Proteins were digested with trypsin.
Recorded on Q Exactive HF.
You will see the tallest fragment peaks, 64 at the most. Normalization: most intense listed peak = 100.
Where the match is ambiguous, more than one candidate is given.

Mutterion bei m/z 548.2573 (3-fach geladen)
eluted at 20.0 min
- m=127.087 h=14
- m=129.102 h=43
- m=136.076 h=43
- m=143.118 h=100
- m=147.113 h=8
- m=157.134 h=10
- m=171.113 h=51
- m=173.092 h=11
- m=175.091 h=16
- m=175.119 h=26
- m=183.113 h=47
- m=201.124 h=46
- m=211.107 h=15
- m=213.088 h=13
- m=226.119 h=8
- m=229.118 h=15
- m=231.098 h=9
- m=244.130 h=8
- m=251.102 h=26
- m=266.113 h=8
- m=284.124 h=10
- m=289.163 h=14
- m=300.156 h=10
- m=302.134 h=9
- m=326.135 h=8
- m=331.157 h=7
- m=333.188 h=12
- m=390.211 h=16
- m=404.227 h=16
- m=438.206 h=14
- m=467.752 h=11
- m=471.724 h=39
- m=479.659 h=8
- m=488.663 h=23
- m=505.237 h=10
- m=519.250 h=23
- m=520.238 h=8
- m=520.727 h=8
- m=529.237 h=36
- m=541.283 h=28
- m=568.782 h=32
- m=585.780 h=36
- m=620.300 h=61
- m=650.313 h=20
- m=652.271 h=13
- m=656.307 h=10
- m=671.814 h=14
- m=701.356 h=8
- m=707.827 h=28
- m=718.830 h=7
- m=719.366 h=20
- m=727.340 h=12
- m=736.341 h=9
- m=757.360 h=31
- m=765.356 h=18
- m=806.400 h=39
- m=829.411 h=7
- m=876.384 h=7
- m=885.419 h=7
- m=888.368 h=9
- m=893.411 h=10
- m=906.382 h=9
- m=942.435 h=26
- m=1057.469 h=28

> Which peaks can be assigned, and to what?
175.119 = y1, 390.211 = y3, 519.250 = y4, 620.300 = y5, 719.366 = y6, 806.400 = y7, 467.752 = y8 2+, 568.782 = y10 2+, 650.313 = y11 2+, 707.827 = y12 2+, 757.360 = y13 2+, 229.118 = b2, 701.356 = y6-H2O, 211.107 = b2-H2O, 326.135 = b3-H2O, 906.382 = b8-H2O, 201.124 = a2, 136.076 = immonium Y

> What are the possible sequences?
EVDYSDKSVTENTR [0.99]

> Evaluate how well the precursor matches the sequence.
A theoretical m/z of 548.2567 puts the error at +1.1 ppm.

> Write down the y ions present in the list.
y1, y3, y4, y5, y6, y7, y8, y10, y11, y12 and y13.